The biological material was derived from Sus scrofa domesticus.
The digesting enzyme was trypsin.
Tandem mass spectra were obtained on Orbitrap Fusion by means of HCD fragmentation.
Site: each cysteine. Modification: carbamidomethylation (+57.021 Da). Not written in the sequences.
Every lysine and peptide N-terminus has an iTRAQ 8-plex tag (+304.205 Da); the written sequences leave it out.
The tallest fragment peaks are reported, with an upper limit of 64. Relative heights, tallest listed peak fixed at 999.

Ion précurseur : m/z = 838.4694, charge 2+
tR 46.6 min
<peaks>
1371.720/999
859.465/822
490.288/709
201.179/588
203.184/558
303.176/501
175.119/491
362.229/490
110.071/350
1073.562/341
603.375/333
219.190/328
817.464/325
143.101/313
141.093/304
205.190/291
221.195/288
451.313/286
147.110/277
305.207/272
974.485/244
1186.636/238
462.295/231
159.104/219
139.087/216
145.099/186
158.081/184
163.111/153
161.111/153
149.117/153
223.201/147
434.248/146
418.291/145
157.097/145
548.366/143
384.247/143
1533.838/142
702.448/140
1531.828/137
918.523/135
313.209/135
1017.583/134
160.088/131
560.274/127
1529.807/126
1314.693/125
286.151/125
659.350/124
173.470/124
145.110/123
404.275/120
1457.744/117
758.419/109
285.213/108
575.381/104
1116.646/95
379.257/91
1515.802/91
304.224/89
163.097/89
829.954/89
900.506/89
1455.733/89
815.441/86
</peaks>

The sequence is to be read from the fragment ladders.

The precursor has m/z 838.4694 and charge 2+, which gives a neutral mass of 1674.924 Da.

Take water plus a proton (19.018) as the start and read the y series from the C-terminus:
y1 175.119: +156.101 = R
y2 303.176: +128.057 = Q
y4 560.274: +257.098 = a gap, perhaps A + W, or C(+57.02) + P, or E + Q
y5 659.350: +99.076 = V
y6 758.419: +99.069 = V
y7 859.465: +101.046 = T
y8 974.485: +115.020 = D
y9 1073.562: +99.077 = V
y10 1186.636: +113.074 = L/I
y11 1314.693: +128.057 = Q
From the last y ion to the intact peptide (MH+): 361.24 = G with the terminal +304.21

b ions read from the N-terminal end; the starting point is a proton (1.007):
b1 362.229: +361.222 = G with the terminal +304.21
b2 490.288: +128.059 = Q
b3 603.375: +113.087 = L/I
b4 702.448: +99.073 = V
b5 817.464: +115.016 = D
b6 918.523: +101.059 = T
b7 1017.583: +99.060 = V
b8 1116.646: +99.063 = V

These steps get as far as GQLVDTVV<257.098>QR, leaving the gaps open. L stands for leucine or isoleucine, which have the same mass.

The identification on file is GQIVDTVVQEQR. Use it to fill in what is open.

257.098: QE, 257.101 by calculation
The peptide's calculated mass is 1674.921 Da.

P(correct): 0.99
Peak identities: y1 = 175.12; y2 = 303.18; y4 = 560.27; y5 = 659.35; y6 = 758.42; y7 = 859.47; y8 = 974.49; y9 = 1073.56; y10 = 1186.64; y11 = 1314.69; b1 = 362.23; b2 = 490.29; b3 = 603.38; b4 = 702.45; b5 = 817.46; b6 = 918.52; b7 = 1017.58; b8 = 1116.65; y2-NH3 = 286.15; b6-H2O = 900.51; a2 = 462.30; a3 = 575.38; precursor-NH3++ = 829.95